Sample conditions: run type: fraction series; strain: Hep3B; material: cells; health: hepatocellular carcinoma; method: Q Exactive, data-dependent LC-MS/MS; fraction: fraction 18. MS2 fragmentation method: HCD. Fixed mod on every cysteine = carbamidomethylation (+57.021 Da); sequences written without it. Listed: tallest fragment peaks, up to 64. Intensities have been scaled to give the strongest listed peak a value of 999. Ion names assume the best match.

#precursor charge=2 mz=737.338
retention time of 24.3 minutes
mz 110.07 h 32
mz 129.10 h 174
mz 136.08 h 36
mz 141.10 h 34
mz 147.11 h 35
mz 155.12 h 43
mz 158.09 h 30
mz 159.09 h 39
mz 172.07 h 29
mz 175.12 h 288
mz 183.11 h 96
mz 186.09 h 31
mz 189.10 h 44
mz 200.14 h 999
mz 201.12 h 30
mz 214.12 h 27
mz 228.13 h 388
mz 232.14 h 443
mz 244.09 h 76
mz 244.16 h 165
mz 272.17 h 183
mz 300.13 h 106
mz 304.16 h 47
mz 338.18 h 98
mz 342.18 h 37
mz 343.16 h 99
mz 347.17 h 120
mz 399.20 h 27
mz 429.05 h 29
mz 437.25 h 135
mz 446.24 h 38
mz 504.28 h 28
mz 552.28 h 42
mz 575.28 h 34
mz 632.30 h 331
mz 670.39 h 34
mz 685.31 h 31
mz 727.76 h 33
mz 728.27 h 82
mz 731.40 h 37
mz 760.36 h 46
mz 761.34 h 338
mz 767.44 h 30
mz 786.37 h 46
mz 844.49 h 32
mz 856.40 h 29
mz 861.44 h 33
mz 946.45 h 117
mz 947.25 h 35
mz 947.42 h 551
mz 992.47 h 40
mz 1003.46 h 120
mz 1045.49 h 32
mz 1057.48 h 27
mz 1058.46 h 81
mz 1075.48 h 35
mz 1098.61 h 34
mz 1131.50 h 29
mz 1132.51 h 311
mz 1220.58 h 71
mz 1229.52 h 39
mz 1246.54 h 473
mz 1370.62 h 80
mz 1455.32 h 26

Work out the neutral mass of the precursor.
A neutral mass of 1472.661 Da follows from (m/z − 1.00728) × 2.

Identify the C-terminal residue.
Arginine (R)

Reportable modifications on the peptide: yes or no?
Yes, the peptide is modified: deamidation on N11.

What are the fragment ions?
m/z 175.12: y1 +R
m/z 232.14: y2 +G
m/z 347.17: y3 +N[Deamidated]
m/z 446.24: y4 +V
m/z 575.28: y5 +E
m/z 632.30: y6 +G
m/z 761.34: y7 +E
m/z 947.42: y8 +W
m/z 1075.48: y9 +Q
m/z 1132.51: y10 +G
m/z 1246.54: y11 +N
m/z 228.13: b2 +NI
m/z 342.18: b3 +N
m/z 399.20: b4 +G
m/z 158.09: y1-NH3
m/z 1057.48: y9-H2O
m/z 1058.46: y9-NH3
m/z 1229.52: y11-NH3
m/z 200.14: a2
m/z 172.07: internal NG
m/z 186.09: internal GQ
m/z 300.13: internal NGQ
m/z 159.09: imm. W

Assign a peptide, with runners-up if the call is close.
- NINGQWEGEVN[Deamidated]GR (prob. 0.99)

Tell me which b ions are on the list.
b2, b3 and b4.

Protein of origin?
Crk-like protein (CRKL, P46109), residues 270 to 282.

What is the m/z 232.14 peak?
The peak at m/z 232.14 is y2: the last 2 residues (GR), charge 1+.

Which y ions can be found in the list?
y1, y2, y3, y4, y5, y6, y7, y8, y9, y10 and y11.